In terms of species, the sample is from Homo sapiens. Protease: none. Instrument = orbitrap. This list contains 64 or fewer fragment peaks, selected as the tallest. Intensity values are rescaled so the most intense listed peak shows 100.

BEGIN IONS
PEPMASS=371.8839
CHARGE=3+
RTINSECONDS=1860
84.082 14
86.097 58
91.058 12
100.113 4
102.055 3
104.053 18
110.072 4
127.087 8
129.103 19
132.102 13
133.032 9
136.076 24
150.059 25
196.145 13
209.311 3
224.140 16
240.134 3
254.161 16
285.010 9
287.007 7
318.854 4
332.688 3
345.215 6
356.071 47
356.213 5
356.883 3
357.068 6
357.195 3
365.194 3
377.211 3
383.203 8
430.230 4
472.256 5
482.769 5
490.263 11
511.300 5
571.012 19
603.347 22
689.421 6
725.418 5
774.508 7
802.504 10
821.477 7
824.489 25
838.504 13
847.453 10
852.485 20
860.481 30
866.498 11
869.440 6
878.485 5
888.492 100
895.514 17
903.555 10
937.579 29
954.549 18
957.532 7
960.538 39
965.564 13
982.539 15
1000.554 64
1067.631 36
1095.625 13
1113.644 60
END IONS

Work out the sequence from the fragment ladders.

For the precursor at m/z 371.8839 in charge state 3+, the neutral mass is 1112.630 Da.

Stepping through the y ions from the C-terminus, beginning from water plus a proton (19.018):
y1 132.102: +113.084 = L/I
y? 490.263: +358.161 = a gap of unknown composition
y? 603.347: +113.084 = L/I
y? 860.481: +257.134 = maybe A + W, or E + K, or R + T; order not shown
y? 957.532: +97.051 = P
Final y -> MH+: 156.11 = R

Take a proton (1.007) as the start and read the b series from the N-terminus:
b2 254.161: +253.154 = maybe P + R; order not shown
b3 383.203: +129.042 = E
b4 511.300: +128.097 = K
b? 895.514: +384.214 = a gap of unknown composition
b? 982.539: +87.025 = S
Last b ion to MH+ minus water: 113.09 = L/I

Between the cleavages of b 895.514 and y 490.263, by the precursor mass: 271.13 = maybe D + R; order not shown

The steps fix RPEKL(271.13 Da)SL, where a mass stands for residues that they leave open. L is written for L/I.

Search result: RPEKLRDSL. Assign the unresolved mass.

Gap 271.13 -> RD (271.128)
The whole peptide comes to 1112.630 Da, against 1112.630 measured.

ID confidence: high
Fragment matches: 1113.644 prec, 86.097 imm. L/I, 860.481 y7, 603.347 y5, 954.549 a8, 895.514 b7, 254.161 b2, 982.539 b8, 84.082 imm. K-NH3, 132.102 y1, 490.263 y4, 383.203 b3, 957.532 y8, 878.485 b7-NH3, 511.300 b4, 482.769 b8-H2O(2+), 472.256 y4-H2O, 102.055 imm. E, 365.194 b3-H2O